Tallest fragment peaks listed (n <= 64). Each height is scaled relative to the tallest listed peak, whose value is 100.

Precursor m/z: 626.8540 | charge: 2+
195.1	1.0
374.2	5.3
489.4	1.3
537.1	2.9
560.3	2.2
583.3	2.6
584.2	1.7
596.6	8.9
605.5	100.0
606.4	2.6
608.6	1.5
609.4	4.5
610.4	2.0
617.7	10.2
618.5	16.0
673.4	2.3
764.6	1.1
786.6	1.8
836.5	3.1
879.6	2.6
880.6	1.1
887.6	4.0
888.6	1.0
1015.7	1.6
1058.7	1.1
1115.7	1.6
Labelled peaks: [(374.2, "y4"), (489.4, "y5"), (560.3, "y6"), (617.7, "parent-H2O++"), (673.4, "y7"), (764.6, "b7"), (879.6, "b8"), (880.6, "b8 iso1"), (887.6, "y9"), (888.6, "y9 iso1")]
Top candidate: HGK(+43.01)TIIADGGIK (uncertain) / (+43.01)-HGKTIIADGGIK (uncertain)
The doubt is over which residue is modified.
Protein match: Inosine-5'-monophosphate dehydrogenase (guaB, P21879)
Location: 334-345
Taxon: Bacillus subtilis
Observed mass: 1251.693 Da

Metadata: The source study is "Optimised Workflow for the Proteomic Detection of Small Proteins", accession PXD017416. Derived from Bacillus subtilis subsp. subtilis str. 168. Conditions of this sample: strain: 168 trp+; material: cells; extract: Lys-C digest; method: LTQ Orbitrap Elite, CID. Acquired with CID fragmentation. Fragment masses are of low resolution, good to about 0.5 m/z.